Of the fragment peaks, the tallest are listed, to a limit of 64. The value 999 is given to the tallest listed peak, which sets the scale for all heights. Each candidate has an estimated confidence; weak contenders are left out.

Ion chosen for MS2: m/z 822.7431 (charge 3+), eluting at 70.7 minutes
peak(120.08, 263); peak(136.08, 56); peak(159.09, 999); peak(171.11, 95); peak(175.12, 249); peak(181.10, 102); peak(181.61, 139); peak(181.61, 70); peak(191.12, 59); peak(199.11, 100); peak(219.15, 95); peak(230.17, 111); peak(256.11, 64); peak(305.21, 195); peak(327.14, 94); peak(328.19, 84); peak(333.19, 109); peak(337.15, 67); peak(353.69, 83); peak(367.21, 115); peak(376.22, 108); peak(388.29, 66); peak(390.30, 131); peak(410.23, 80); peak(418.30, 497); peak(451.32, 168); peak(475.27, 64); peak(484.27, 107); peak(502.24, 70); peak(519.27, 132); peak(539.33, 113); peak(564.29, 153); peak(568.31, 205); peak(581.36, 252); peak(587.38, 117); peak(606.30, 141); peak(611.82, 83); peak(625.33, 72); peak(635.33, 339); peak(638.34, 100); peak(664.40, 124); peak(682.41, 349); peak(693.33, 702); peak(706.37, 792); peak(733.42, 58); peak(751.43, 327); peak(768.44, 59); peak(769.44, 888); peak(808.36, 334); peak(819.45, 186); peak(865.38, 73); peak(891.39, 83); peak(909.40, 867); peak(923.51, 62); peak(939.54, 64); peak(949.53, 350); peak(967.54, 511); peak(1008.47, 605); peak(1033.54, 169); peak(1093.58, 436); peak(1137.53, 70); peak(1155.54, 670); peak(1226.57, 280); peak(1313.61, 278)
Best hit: (tmtpro)-IYTSPTWSAFVTDSSWSAR 99%
Modified residues: a TMTpro tag on the N-terminus
Monoisotopic mass: 2465.2188 Da
Precursor error: -4.6 ppm
Matched intensity: 68%
Bonds covered: 16 of 18
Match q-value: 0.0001
From protein: Galectin-3-binding protein (LGALS3BP, Q08380)
Protein's organism: Homo sapiens
Observed mass: 2465.207 Da
Residues whose order the peaks leave open: P5-T6, S17-A18
Labelled peaks:
imm(F): 120.08
imm(Y): 136.08
imm(W): 159.09
internal PT-CO: 171.11
y1: 175.12
internal PT-H2O: 181.10
internal PT: 199.11
tag ion: 305.21
y3: 333.19
a1: 390.30
b1: 418.30
y4-NH3: 502.24
y4: 519.27
b2: 581.36
y5: 606.30
b3-H2O: 664.40
b3: 682.41
y6: 693.33
b4-H2O: 751.43
b4: 769.44
y7: 808.36
y8-H2O: 891.39
y8: 909.40
a6: 939.54
b6-H2O: 949.53
b6: 967.54
y9: 1008.47
y10-H2O: 1137.53
y10: 1155.54
y11: 1226.57
y12: 1313.61

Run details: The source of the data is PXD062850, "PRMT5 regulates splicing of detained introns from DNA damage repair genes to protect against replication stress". Taxonomy: Homo sapiens. Recorded for this sample: material: Merkel cell carcinoma cells. The sample was digested using trypsin. Instrument: Orbitrap Eclipse, HCD.